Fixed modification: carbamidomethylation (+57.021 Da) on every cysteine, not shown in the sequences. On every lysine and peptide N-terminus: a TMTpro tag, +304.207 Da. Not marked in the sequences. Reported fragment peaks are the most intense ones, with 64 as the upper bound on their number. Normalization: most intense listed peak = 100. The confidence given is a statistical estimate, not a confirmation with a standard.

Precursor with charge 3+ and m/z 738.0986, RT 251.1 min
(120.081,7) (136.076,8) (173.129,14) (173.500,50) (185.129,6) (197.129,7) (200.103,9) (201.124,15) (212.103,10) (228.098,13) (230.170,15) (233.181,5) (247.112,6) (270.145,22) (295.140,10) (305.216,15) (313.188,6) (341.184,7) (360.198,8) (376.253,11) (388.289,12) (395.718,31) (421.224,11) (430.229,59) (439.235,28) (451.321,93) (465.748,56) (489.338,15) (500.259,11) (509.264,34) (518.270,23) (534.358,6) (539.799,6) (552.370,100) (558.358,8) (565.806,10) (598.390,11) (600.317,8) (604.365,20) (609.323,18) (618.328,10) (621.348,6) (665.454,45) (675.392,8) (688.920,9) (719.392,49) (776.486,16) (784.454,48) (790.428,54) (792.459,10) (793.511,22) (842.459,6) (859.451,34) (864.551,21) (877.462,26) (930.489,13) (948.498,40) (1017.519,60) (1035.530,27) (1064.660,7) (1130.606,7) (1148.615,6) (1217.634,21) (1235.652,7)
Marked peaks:
y1 451.321
y2 552.370
y3 665.454
y4 793.511
y5 864.551
y7 1064.660
b1 376.253
b2 489.338
b3 604.365
b4 719.392
b5 790.428
b6 877.462
b7 948.498
b8 1035.530
b9 1148.615
b10 1235.652
y2-H2O 534.358
y4-NH3 776.486
b6-H2O 859.451
b7-H2O 930.489
b8-H2O 1017.519
b9-H2O 1130.606
b10-H2O 1217.634
int(SI-CO) 173.129
int(LA) 185.129
int(AQ) 200.103
int(SI) 201.124
int(LAQ) 313.188
whole tag 305.216
Candidate: AIDDASASISLAQLTK, firm
PTMs: only the fixed ones
Bonds covered: 15 of 15
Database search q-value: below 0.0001
Protein: E3 ubiquitin-protein ligase RBBP6 (Rbbp6, P97868)
Organism: Mus musculus
Neutral mass: 2211.274 Da

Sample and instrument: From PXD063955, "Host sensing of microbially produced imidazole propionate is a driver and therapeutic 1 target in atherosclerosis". Species sampled: Mus musculus. Digestion: trypsin. Fragmentation: HCD; instrument: Orbitrap Fusion.